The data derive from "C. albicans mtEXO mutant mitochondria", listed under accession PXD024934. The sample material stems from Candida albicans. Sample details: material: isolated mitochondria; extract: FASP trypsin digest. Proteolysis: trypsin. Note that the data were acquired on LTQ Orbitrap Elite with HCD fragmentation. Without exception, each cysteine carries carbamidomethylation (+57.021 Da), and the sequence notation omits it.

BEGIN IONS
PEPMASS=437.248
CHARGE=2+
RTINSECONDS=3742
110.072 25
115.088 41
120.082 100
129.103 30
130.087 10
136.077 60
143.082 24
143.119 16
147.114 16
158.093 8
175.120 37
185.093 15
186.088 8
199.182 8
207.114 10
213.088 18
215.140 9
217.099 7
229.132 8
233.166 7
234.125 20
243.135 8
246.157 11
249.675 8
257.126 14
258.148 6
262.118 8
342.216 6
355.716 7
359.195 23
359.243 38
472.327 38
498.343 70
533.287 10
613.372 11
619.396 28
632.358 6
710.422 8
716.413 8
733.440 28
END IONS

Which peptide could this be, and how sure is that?
YPDPLIR [0.98]

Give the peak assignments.
m/z 136.077: Imm-Y
m/z 158.093: y1-NH3
m/z 175.120: y1
m/z 249.675: y4++
m/z 355.716: y6++
m/z 498.343: y4
m/z 613.372: y5
m/z 710.422: y6